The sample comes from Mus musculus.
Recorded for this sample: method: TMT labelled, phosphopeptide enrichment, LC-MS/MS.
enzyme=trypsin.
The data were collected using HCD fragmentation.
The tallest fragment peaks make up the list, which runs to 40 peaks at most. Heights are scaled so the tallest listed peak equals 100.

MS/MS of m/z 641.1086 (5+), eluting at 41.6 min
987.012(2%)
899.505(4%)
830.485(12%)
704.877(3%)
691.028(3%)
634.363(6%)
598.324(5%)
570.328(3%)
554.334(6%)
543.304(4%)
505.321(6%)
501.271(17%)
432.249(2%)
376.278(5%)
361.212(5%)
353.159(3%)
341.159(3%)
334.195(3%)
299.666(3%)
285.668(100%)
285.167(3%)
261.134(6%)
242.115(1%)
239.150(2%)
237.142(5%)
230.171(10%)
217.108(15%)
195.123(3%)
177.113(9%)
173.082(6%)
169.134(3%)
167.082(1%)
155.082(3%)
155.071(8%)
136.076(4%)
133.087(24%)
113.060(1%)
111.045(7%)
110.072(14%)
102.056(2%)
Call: [+229.1629]-MAS[+79.9663]PPPSGPPSAAHTPFHQS[+79.9663]PVEEK[+229.1629], 90%
Modifications: a TMT 6/10/11-plex tag on the N-terminus, phosphorylation on S3, phosphorylation on S20 and a TMT 6/10/11-plex tag on K25 | Calculated mass: 3200.4809 Da | Precursor mass error: +8.0 ppm | Bond coverage: 6 of 24 | Source protein: Microtubule-associated protein 1A (Map1a, Q9QYR6) | Precursor neutral mass: 3200.507 Da | Order not shown by the fragments: S3-S20, P21-V22
Marked peaks:
ion	m/z
b3-H3PO4	501.271
imm(H)	110.072
y5	830.485
intact tag	230.171
y3	634.363
y2	505.321
b1	361.212
y1	376.278
b4-H3PO4	598.324
y6-H3PO4	899.505
y10-H3PO4²⁺	704.877
b2	432.249
imm(E)	102.056
y16-H3PO4²⁺	987.012
int(PSG)	242.115